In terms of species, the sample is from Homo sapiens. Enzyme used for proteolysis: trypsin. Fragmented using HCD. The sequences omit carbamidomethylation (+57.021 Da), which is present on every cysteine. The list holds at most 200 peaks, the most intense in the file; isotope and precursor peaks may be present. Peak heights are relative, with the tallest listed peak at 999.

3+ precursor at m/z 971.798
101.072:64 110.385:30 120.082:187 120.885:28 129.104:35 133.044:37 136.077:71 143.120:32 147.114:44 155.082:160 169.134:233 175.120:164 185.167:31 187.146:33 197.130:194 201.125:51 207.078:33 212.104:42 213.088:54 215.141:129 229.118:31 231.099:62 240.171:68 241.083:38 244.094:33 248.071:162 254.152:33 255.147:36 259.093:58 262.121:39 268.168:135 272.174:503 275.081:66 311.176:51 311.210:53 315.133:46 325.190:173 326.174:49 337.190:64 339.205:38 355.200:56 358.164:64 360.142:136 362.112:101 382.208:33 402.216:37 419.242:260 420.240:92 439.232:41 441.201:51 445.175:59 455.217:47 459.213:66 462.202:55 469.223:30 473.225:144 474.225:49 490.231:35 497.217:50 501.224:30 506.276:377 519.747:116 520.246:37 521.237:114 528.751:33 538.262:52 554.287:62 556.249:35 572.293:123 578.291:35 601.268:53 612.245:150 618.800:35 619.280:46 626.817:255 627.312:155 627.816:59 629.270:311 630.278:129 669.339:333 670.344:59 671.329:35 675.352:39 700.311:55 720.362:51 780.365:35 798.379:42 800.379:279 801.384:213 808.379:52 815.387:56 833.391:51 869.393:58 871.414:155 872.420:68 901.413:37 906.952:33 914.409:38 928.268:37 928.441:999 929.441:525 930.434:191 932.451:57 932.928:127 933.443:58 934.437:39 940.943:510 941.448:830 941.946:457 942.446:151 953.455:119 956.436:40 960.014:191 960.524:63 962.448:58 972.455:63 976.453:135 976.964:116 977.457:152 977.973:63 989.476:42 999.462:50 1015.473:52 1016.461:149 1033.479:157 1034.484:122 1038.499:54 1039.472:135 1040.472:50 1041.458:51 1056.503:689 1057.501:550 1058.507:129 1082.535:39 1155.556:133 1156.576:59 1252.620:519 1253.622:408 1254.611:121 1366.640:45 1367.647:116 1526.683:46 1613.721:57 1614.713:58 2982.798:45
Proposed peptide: LTEQ(deam)VFNEAPGISCNPVQGAMYSFPR [99%]
Modifications: deamidation on Q4
Formula: C128H193N33O41S2
Bond coverage: 20 of 25
Order taken from the database: L1-T2, E3-Q4, F6-N7, P10-I12
Annotated peaks:
y1 175.12
y2 272.17
y3 419.24
y4 506.28
y5 669.34
y6 800.38
y7 871.41
y8 928.44
y9 1056.50
y9²⁺ 528.75
y10 1155.56
y10²⁺ 578.29
y11 1252.62
y11²⁺ 626.82
y12 1366.64
y13 1526.68
y14 1613.72
y17²⁺ 940.94
y18²⁺ 976.45
b2 215.14
b4 473.23
b5 572.29
b7 833.39
b8 962.45
b9 1033.48
y2-NH3 255.15
y3-NH3 402.22
y9-H2O 1038.50
y9-NH3 1039.47
y9-H2O²⁺ 519.75
b2-H2O 197.13
b3-H2O 326.17
b4-H2O 455.22
b5-H2O 554.29
b7-H2O 815.39
b9-H2O 1015.47
b9-NH3 1016.46
a2 187.15
int(PG) 155.08
int(IS) 201.13
int(NP) 212.10
int(TE-H2O) 213.09
int(Q(deam)V) 229.12
int(TE) 231.10
int(EQ(deam)-H2O) 241.08
int(NE) 244.09
int(SC) 248.07
int(EQ(deam)) 259.09
int(FN) 262.12
int(PGI) 268.17
int(CN) 275.08
int(PVQ) 325.19
int(APGI) 339.21
int(PGIS) 355.20
int(EQ(deam)V) 358.16
int(TEQ(deam)) 360.14
int(SCN) 362.11
int(PVQG) 382.21
int(NPVQ) 439.23
int(TEQ(deam)V) 459.21
int(FNEA) 462.20
int(Q(deam)VFN) 490.23
int(PGISCN) 629.27
immonium Q 101.07
immonium F 120.08
immonium C(cam) 133.04
immonium Y 136.08
b4+i 474.23
y9-H2O²⁺+i 520.25
int(PGISCN)+i 630.28
y5+i 670.34
y6+i 801.38
y7+i 872.42
y8+i 929.44
y17²⁺+i 941.45
y17²⁺+2i 941.95
y17²⁺+3i 942.45
b9+i 1034.48
y9-NH3+i 1040.47
y9+i 1057.50
y9+2i 1058.51
y11+i 1253.62
y14+i 1614.71